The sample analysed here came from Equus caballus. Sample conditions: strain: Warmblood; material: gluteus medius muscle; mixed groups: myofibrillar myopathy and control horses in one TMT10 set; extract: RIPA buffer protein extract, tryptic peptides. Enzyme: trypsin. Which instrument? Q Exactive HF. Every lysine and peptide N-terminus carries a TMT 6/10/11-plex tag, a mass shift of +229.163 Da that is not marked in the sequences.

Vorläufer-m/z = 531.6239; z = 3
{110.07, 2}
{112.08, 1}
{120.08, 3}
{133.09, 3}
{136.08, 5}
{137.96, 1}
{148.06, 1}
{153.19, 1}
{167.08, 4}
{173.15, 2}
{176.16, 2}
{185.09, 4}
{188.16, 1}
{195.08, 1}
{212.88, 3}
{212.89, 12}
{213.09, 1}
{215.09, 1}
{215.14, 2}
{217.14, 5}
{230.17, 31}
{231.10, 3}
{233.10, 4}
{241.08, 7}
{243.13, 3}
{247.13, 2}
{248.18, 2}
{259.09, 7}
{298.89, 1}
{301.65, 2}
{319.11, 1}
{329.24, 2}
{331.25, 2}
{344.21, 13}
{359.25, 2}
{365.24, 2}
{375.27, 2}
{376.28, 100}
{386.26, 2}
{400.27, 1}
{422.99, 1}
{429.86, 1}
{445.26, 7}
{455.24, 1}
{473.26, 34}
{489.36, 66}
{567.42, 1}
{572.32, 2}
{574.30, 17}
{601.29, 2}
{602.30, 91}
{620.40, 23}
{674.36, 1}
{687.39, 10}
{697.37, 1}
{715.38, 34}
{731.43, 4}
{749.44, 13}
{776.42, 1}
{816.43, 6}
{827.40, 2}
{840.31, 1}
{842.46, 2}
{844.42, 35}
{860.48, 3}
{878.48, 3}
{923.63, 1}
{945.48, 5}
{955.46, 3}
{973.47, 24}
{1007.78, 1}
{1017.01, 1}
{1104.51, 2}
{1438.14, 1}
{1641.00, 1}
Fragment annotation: {"376.28": "y1 +K", "489.36": "y2 +L", "620.40": "y3 +M", "749.44": "y4 +E", "878.48": "y5 +E", "344.21": "b1 +N", "473.26": "b2 +E", "602.30": "b3 +E", "715.38": "b4 +I", "844.42": "b5 +E", "973.47": "b6 +E", "1104.51": "b7 +M", "359.25": "y1-NH3", "731.43": "y4-H2O", "860.48": "y5-H2O", "455.24": "b2-H2O", "697.37": "b4-H2O", "827.40": "b5-NH3", "955.46": "b6-H2O", "445.26": "a2", "574.30": "a3", "687.39": "a4", "816.43": "a5", "945.48": "a6", "215.14": "int. EI-CO", "231.10": "int. EE-CO", "241.08": "int. EE-H2O", "243.13": "int. EI", "259.09": "int. EE", "230.17": "intact tag"}
Putative IDs:
  NEEIEEMLK, 99%
PTMs: only the fixed ones | Elemental formula: C63[13C]8H119N13[15N]2O23S | Theoretical neutral mass: 1591.8533 Da | Mass error: -2.2 ppm | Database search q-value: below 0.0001 | Protein: Myosin light chain 2 (MYL2, A0A3Q2HCS5) | Location: 48-56 | Species: Equus caballus | Residues whose order the peaks leave open: none